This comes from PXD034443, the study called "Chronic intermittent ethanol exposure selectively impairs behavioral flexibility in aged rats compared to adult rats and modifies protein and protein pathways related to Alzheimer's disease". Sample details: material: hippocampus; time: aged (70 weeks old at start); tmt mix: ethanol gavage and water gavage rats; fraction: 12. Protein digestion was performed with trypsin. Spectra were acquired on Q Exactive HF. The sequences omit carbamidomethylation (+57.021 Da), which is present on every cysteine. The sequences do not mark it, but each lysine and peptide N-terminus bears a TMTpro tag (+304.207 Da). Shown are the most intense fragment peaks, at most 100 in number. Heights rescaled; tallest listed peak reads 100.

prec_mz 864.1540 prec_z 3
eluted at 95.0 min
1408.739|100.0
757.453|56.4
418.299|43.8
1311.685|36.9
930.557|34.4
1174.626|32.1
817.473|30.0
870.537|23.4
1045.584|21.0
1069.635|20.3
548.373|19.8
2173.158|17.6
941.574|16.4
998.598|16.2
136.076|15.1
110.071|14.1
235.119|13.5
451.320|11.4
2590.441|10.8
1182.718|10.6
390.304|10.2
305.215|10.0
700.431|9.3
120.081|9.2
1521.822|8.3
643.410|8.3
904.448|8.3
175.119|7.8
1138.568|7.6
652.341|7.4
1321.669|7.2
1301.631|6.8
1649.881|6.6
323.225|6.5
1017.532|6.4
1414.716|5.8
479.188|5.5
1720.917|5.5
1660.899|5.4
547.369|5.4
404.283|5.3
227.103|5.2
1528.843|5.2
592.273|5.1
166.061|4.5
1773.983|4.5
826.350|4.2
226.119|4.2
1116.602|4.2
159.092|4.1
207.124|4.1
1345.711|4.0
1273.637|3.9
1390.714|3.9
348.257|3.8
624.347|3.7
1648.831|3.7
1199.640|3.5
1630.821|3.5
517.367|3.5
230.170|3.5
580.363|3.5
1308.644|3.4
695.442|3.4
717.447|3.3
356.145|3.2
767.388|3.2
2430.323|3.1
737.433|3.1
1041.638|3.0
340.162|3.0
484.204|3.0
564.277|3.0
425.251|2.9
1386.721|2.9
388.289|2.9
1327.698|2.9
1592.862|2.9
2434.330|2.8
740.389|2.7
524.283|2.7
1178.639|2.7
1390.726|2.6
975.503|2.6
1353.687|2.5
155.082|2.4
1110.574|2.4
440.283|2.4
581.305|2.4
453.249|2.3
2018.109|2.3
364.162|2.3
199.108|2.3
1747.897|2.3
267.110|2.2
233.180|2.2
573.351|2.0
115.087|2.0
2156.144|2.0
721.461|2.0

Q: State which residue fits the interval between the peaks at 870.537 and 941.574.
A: gap=71.037; residue=alanine (A); residue mass=71.037

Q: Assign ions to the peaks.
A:
175.119 → y1 +R
573.351 → y4 +WLV
817.473 → y6 +PF
930.557 → y7 +L
1045.584 → y8 +D
1174.626 → y9 +E
1311.685 → y10 +H
1408.739 → y11 +P
1521.822 → y12 +L
1592.862 → y13 +A
1649.881 → y14 +G
1720.917 → y15 +A
2173.158 → y20
418.299 → b1 +I
643.410 → b3 +PQ
700.431 → b4 +G
757.453 → b5 +G
870.537 → b6 +L
941.574 → b7 +A
998.598 → b8 +G
1069.635 → b9 +A
1182.718 → b10 +L
1660.899 → b14
1773.983 → b15 +L
2018.109 → b17 +PF
1390.726 → y11-H2O
2156.144 → y20-NH3
1528.843 → b13-NH3
390.304 → a1
1041.638 → a9
2590.441 → precursor
207.124 → internal PH-CO
226.119 → internal PQ
235.119 → internal PH
267.110 → internal HE
340.162 → internal PQGG
364.162 → internal PHE
453.249 → internal PQGGL
479.188 → internal PHED
524.283 → internal PQGGLA
592.273 → internal PHEDL
110.071 → H immonium
120.081 → F immonium
159.092 → W immonium
305.215 → intact tag

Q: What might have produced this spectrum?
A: IPQGGLAGALPHEDLPFWLVR (almost certain)

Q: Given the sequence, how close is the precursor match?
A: Error in ppm: +0.4 (calculated m/z 864.1537).

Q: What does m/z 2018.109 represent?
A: m/z 2018.109: b17, the first 17 residues (IPQGGLAGALPHEDLPF), charge 1+.

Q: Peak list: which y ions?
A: y1, y4, y6, y7, y8, y9, y10, y11, y12, y13, y14, y15 and y20.

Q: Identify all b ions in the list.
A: b1, b3, b4, b5, b6, b7, b8, b9, b10, b14, b15 and b17.